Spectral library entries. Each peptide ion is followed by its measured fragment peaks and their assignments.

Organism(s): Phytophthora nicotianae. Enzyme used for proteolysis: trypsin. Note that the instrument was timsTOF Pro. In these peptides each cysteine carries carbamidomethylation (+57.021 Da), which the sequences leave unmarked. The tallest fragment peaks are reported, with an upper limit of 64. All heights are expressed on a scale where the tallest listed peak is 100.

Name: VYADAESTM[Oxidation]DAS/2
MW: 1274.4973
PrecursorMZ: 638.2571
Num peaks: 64
235.147 11 a2
263.139 9 b2
299.154 6
334.176 11 b3
350.138 6 int YAD
421.139 5 y4-H2O
439.150 7 y4
451.153 28 int STM[Oxidation]D
475.199 7
486.201 7
504.181 10
520.240 7 b5
522.194 24 y5-H2O
536.718 6
540.199 5 y5
541.204 12
575.266 6
577.224 5
579.206 13
580.195 6
587.225 7
591.215 8
609.218 11 y6-H2O
621.300 14
627.233 12 y6
633.233 7
649.288 66 b6
651.238 10
690.312 9
703.273 6
722.272 7
736.334 15
738.272 9 y7-H2O
748.300 6
756.276 7 y7
766.257 10
801.292 10
819.353 33 b8-H2O
837.309 38
838.324 7
839.385 6
843.187 9
890.328 8
899.408 6
906.386 6
908.336 28
925.342 8
967.394 17
980.467 6
983.482 10
984.408 9 b9
995.367 24 y10-H2O
1014.371 13
1055.578 9
1099.425 100 b10
1123.409 9
1155.501 17
1167.654 11
1170.461 21 b11
1177.520 11
1239.475 10
1257.530 15
1275.564 21
2141.707 10
Chance of being right: 0.99

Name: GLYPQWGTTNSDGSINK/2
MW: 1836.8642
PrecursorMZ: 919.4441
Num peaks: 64
312.177 1
383.199 1
461.276 1 y4
469.225 2 int PQWG
500.277 1
518.303 2 y5
543.284 1
552.258 1
559.287 3 b5
576.282 2
643.314 1
649.335 1
651.334 1
668.353 2
681.358 1
686.340 10
689.356 2
694.848 1
710.352 1
717.390 1
720.357 4 y7
743.852 3 y14-H2O^2
745.373 8 b6
749.419 2
750.809 1
757.366 3
793.372 2
800.354 1
803.446 1
817.846 1
825.855 1
829.422 3
861.990 1
878.425 1
904.456 2
910.927 4 precursor-NH3^2
911.485 1
914.481 1
935.446 3 y9
937.453 3
949.539 1
986.396 1
1006.483 1
1008.488 4
1036.497 3 y10
1078.488 2
1079.515 3
1093.521 10 y11
1149.562 2
1150.562 10
1224.699 4
1279.619 3 y12
1280.622 3 y12 iso1
1318.671 3
1328.644 1
1389.678 12
1460.751 17
1504.709 100 y14
1553.739 8
1559.828 9
1667.772 30 y15
1819.843 5
1836.875 82
1839.894 30
Chance of being right: 0.99

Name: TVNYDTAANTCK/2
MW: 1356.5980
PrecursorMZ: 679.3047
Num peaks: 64
202.129 2
261.016 2
331.104 2
335.098 3
342.147 2
450.238 4
479.232 5
504.207 3
522.234 7 y4
524.229 3
531.203 4
559.650 3
567.245 2
576.245 4 y5-NH3
579.244 9 y10^2
579.747 10 y10^2 iso1
593.266 31 b5
614.174 2
627.269 4
629.779 3
630.694 3
636.256 5
642.262 4
648.306 2
658.727 6
661.793 2
664.309 27 y6
670.792 19 precursor-NH3^2
676.294 4 b6-H2O
682.800 2
731.331 2
747.327 5 b7-H2O
765.361 26 y7
775.342 3
778.349 4
787.282 2
811.297 3
819.351 2 b8-NH3
833.358 3
836.374 6 b8
852.372 4
862.382 3 y8-H2O
880.382 63 y8
880.479 2
986.327 2
1001.419 2
1043.452 28 y9
1049.458 5
1052.472 2
1054.421 5
1066.460 4
1084.397 2
1109.404 4
1139.521 14
1140.457 6 y10-NH3
1142.255 4
1142.485 2
1157.491 100 y10
1159.504 8
1168.467 6
1305.471 5
1341.593 29
1357.602 92 precursor
1359.568 18
Chance of being right: 0.99

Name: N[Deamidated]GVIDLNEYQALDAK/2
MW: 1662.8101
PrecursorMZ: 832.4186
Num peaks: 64
301.176 6
385.210 12 b4
482.183 6
486.261 5
500.261 10
504.257 7
518.307 6
585.323 5 a6
613.318 22 b6
639.344 6
640.827 6
645.360 8 y6
666.302 4
677.360 4
683.323 11
704.369 5
706.876 4
711.872 6
718.345 5
729.369 5
743.404 5
750.304 5
754.354 5
771.384 4
773.399 4
776.383 7
780.425 5
783.392 10
802.354 7
805.890 6
808.421 22 y7
811.920 9
814.918 4
816.906 4
819.421 4
826.898 6
835.411 4
860.480 6
895.282 6
937.464 16 y8
960.493 4
963.550 6
987.528 5
1001.433 6
1005.507 5
1050.456 4
1051.512 27 y9
1053.519 10
1138.486 7
1164.597 9 y10
1215.542 4
1221.641 7
1244.629 4
1279.616 38 y11
1344.676 7
1392.702 18 y12
1453.779 16
1465.768 10
1517.697 8 b14
1533.724 12
1646.829 35
1663.811 100 precursor
1667.662 26
2050.147 5
Chance of being right: 0.95